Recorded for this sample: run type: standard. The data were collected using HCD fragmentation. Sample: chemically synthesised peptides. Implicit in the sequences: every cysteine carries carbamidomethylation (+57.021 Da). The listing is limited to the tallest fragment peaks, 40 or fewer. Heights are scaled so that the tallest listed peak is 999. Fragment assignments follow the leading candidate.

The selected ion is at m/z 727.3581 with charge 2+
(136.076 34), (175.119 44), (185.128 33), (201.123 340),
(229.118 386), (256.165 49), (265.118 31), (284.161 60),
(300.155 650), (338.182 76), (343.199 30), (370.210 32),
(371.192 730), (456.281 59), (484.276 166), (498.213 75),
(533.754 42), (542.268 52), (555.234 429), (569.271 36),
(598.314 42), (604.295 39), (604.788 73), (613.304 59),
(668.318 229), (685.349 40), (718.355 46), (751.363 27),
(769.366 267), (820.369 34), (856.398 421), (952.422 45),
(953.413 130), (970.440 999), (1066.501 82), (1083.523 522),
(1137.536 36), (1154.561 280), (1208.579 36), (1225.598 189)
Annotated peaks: {"136.08": "immonium Y", "175.12": "y1", "185.13": "IA internal", "201.12": "a2", "229.12": "b2", "256.17": "IAA internal", "300.16": "b3", "338.18": "y2", "343.20": "a4", "370.21": "AALN internal", "371.19": "b4", "456.28": "a5", "484.28": "b5", "498.21": "y3", "533.75": "y9-NH3²⁺", "542.27": "y9²⁺", "555.23": "y4", "569.27": "y10-NH3²⁺", "598.31": "b6", "604.30": "y11-H2O²⁺", "604.79": "y11-NH3²⁺", "613.30": "y11²⁺", "668.32": "y5", "685.35": "b7", "718.36": "prec-H2O²⁺", "769.37": "y6", "856.40": "y7", "952.42": "y8-H2O", "953.41": "y8-NH3", "970.44": "y8", "1066.50": "y9-NH3", "1083.52": "y9", "1137.54": "y10-NH3", "1154.56": "y10", "1208.58": "y11-NH3", "1225.60": "y11"}
Peptide call: DIAALNSTLGCYR 99%
PTMs: only the fixed ones | Chemical formula: C61H100N18O21S | Calculated monoisotopic mass: 1452.7031 Da | Mass error: -1.0 ppm | Bond coverage: 11 of 12 | Neutral mass: 1452.702 Da